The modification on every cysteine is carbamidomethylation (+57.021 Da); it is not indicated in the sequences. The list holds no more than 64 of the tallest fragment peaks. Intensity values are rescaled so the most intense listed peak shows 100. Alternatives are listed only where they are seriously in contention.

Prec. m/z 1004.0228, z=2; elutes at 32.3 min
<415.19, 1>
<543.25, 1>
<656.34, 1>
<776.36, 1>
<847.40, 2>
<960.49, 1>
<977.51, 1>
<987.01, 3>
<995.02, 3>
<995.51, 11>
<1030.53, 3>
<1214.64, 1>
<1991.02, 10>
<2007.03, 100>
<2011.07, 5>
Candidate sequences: {"QTQGQLHALSAELNAAQAR": "high"}
Modifications: none
Calculated monoisotopic mass: 2006.0293 Da
Error: +0.8 ppm
Share of listed intensity explained: 88%
Bond coverage: 5 of 18
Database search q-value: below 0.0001
Protein match: Methyltransferase (CCNA_01056, A0A0H3C6D5)
Location: 77-95
Species: Caulobacter vibrioides
Neutral mass: 2006.031 Da
Residues the ladder does not order: Q1-G4, A8-L9, S10-R19
Annotation: y10 at 1030.53; y12 at 1214.64; b4 at 415.19; b5 at 543.25; b6 at 656.34; b9 at 977.51; b7-NH3 at 776.36; b8-NH3 at 847.40; b9-NH3 at 960.49; precursor-H2O(2+) at 995.02; precursor-NH3(2+) at 995.51; precursor at 2007.03

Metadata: Sample: Caulobacter vibrioides NA1000. The sample: strain: NA1000; material: whole cells. The proteins had been digested by trypsin. Measurements were performed with timsTOF Pro as the instrument.